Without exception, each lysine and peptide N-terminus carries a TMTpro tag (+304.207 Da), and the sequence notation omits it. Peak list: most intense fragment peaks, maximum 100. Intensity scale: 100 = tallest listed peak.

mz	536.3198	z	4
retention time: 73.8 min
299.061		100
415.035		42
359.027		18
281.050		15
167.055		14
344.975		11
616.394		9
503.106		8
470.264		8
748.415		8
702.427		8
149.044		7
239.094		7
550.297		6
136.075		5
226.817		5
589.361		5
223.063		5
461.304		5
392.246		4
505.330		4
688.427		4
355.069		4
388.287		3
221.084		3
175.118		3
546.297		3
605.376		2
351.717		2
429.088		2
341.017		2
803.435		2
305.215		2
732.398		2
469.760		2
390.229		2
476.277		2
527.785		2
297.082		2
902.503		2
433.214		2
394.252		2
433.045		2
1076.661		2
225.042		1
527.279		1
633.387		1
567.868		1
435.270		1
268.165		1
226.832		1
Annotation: 175.118 y1 +R, 435.270 y3 +LF, 605.376 y5 +GI, 702.427 y6 +P, 351.717 y6(2+), 567.868 y7(2+) +K, 616.394 y8(2+) +P, 392.246 b1 +S, 505.330 b2 +I, 633.387 b3 +Q, 748.415 b4 +D, 136.075 imm(Y), 305.215 whole tag
Candidate: SIQDYPKPGILFR [probable, 90%]
Modifications: only the fixed ones
Theoretical neutral mass: 2141.2494 Da
Precursor mass error: +0.3 ppm
Cleavages seen: 10 of 12
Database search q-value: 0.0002
Precursor neutral mass: 2141.250 Da

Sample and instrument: Digestion of the proteins employed trypsin. Which instrument? Orbitrap Fusion Lumos.